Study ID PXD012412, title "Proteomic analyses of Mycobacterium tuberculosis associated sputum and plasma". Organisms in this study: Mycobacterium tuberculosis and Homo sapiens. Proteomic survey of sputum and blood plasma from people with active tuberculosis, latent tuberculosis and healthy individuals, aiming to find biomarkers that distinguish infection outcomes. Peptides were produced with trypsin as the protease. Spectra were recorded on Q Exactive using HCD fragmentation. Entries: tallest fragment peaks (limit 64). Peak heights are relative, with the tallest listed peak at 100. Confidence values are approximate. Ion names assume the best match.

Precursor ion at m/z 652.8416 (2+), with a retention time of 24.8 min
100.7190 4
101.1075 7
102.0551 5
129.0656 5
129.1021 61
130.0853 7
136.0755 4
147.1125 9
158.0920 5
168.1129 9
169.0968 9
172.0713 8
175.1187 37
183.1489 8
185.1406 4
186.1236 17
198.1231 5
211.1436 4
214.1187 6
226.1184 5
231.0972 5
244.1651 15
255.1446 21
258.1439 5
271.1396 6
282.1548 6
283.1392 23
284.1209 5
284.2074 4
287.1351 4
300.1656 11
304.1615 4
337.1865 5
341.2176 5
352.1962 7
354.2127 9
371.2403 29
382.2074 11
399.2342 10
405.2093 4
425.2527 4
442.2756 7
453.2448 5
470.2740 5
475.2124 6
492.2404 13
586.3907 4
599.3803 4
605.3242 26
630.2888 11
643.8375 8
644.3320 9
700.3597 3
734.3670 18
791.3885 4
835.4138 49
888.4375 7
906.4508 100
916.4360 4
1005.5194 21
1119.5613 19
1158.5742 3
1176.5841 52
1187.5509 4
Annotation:
- 175.1187: y1+ +R
- 304.1615: y2+ +E
- 405.2093: y3+ +T
- 492.2404: y4+ +S
- 605.3242: y5+ +I
- 734.3670: y6+ +E
- 835.4138: y7+ +T
- 906.4508: y8+ +A
- 1005.5194: y9+ +V
- 1119.5613: y10+ +N
- 1176.5841: y11+ +G
- 186.1236: b2+ +KG
- 300.1656: b3+ +N
- 399.2342: b4+ +V
- 470.2740: b5+ +A
- 700.3597: b7+ +TE
- 158.0920: y1-NH3+
- 287.1351: y2-NH3+
- 475.2124: y4-NH3+
- 888.4375: y8-H2O+
- 1158.5742: y11-H2O+
- 168.1129: b2-H2O+
- 169.0968: b2-NH3+
- 282.1548: b3-H2O+
- 283.1392: b3-NH3+
- 382.2074: b4-NH3+
- 453.2448: b5-NH3+
- 101.1075: a1+
- 371.2403: a4+
- 442.2756: a5+
- 643.8375: prec-H2O++
- 644.3320: prec-NH3++
- 172.0713: internal GN
- 214.1187: internal NV
- 231.0972: internal TE
- 271.1396: internal GNV
- 102.0551: imm(E)
Candidate sequences:
* KGNVATEISTER 99%
Formula: C53H93N17O21
Calculated monoisotopic mass: 1303.6732 Da
Share of listed intensity explained: 71%
Bond coverage: 11 of 11
Protein: Apolipoprotein B-100 (APOB, P04114)
Protein's organism: Homo sapiens
Neutral mass: 1303.669 Da
Residues whose order the peaks leave open: none